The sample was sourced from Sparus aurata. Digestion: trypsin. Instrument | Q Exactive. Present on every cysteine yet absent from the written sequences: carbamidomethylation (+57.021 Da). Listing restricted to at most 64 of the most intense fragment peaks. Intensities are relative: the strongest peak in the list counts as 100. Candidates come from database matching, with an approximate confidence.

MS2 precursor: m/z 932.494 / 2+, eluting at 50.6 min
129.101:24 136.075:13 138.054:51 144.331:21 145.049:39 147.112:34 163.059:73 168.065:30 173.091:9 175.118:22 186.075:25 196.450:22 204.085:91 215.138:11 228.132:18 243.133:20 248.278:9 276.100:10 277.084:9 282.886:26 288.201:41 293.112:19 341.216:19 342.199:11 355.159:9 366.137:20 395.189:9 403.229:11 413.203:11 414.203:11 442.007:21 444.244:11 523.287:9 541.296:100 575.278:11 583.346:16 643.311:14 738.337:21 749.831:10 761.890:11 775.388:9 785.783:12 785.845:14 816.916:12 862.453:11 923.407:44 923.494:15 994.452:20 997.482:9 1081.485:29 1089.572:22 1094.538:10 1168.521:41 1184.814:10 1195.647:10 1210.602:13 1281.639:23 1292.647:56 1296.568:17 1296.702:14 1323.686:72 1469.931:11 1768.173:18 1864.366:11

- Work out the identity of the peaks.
  147.112: y1 +K
444.244: y4 +PAE
541.296: y5 +P
997.482: y9
1210.602: y11 +GR
1281.639: y12 +A
761.890: y14++ +QI
243.133: b2 +EL
342.199: b3 +V
583.346: b5 +QI
1323.686: b12
129.101: y1-H2O
523.287: y5-H2O
215.138: a2
923.494: parent-H2O++
341.216: int LVQ
395.189: int EPPA

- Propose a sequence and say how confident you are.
  ELVQIAGRPTEEPPAEK [0.98]
Probable co-eluting peptide: YEEM[+15.9949]QSSAGQYGDDLR/2 at m/z 932.89, with y1 175.118, y2 288.201, b2 293.112, y3 403.229, y5 575.278, y6 738.337, y9 994.452, y10 1081.485, y11 1168.521